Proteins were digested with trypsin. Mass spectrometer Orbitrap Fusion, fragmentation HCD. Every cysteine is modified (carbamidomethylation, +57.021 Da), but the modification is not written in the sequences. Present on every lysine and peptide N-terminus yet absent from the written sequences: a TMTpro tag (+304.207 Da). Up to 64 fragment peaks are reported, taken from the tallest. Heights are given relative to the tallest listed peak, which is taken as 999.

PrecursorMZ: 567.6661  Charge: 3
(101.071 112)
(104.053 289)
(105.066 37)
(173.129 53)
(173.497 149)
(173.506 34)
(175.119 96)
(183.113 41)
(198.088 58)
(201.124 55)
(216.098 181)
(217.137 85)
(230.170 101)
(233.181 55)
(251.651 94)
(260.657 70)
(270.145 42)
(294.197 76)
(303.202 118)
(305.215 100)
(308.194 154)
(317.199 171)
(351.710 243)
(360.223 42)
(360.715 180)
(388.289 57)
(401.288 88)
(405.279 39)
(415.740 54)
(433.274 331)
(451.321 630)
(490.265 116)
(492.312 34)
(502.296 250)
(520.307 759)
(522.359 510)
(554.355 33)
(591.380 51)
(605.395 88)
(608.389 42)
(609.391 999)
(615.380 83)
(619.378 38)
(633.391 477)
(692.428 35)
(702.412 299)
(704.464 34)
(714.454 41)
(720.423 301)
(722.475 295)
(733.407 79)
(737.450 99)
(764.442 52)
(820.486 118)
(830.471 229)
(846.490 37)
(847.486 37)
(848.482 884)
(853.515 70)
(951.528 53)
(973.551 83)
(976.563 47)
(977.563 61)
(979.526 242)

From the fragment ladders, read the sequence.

The precursor has m/z 567.6661 and charge 3+, which gives a neutral mass of 1699.976 Da.

y ladder as read from the C-terminus, with water plus a proton (19.018) as the base:
y1 451.321: +432.303 = K(+304.21)
y2 522.359: +71.038 = A
y3 609.391: +87.032 = S
y4 722.475: +113.084 = L/I
y5 853.515: +131.040 = M
Spacing between the final y ion and MH+: 847.47 = an open gap

b ions, from the N-terminus, starting at a proton (1.007):
b1 433.274: +432.267 = Q with the terminal +304.21
b2 520.307: +87.033 = S
b3 633.391: +113.084 = L/I
b4 720.423: +87.032 = S
b5 848.482: +128.059 = Q
b6 979.526: +131.044 = M

Matched to QSLSQMLSAK, 1699.979 Da calc. The steps do not tell L from I, so the letters chosen there are not shown by the ladders.

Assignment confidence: near certain, 99%
Fragment assignments: imm(Q) = 101.071, imm(M) = 104.053, internal-SL-CO = 173.129, internal-SL-H2O = 183.113, internal-SQ-H2O = 198.088, internal-SL = 201.124, internal-SQ = 216.098, intact tag = 305.215, a1 = 405.279, b1 = 433.274, y1 = 451.321, a2 = 492.312, b2-H2O = 502.296, b2 = 520.307, y2 = 522.359, y3-H2O = 591.380, a3 = 605.395, y3 = 609.391, b3-H2O = 615.380, b3 = 633.391, a4 = 692.428, b4-H2O = 702.412, y4-H2O = 704.464, b4 = 720.423, y4 = 722.475, a5 = 820.486, b5-H2O = 830.471, b5 = 848.482, y5 = 853.515, a6 = 951.528, b6 = 979.526
Probably co-isolated: DVVDLLR (2+, m/z 567.35): y1 = 175.119, y3 = 401.288, y6 = 714.454, b4 = 733.407, b5 = 846.490